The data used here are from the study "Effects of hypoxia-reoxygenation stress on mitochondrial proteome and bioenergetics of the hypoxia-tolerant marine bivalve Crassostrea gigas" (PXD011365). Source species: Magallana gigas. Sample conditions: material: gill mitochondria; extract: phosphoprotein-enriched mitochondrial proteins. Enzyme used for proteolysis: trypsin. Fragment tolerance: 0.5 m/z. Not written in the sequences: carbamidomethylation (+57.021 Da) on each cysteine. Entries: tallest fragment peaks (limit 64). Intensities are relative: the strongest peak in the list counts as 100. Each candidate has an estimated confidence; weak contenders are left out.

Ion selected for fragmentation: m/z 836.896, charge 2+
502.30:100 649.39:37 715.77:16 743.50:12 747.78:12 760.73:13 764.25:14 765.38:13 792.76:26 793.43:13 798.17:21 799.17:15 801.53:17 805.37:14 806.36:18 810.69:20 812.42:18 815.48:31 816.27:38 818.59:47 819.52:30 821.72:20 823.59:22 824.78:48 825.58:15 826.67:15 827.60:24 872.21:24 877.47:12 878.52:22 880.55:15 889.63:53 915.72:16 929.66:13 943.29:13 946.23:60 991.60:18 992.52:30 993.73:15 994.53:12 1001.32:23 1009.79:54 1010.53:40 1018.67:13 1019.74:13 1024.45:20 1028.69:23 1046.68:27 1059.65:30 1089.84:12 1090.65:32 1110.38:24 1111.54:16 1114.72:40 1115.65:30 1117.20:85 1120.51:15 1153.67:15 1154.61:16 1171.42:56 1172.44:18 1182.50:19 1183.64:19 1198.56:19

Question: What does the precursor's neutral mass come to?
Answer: A neutral mass of 1671.777 Da follows from (m/z − 1.00728) × 2.

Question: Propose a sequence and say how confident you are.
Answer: LEYFQDDLFPETR
Confidence: very strong, 99%

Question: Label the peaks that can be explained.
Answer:
502.30  y4
649.39  y5
877.47  y7
992.52  y8
1120.51  y9
1024.45  b8
1171.42  b9
1154.61  b9-NH3
1172.44  b9 13C

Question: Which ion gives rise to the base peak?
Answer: Ion: y4. m/z: 502.30. Corresponds to the last 4 residues (PETR), charge 1+.

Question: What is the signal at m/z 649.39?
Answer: Peak at m/z 649.39, assigned y5: the last 5 residues (FPETR), charge 1+.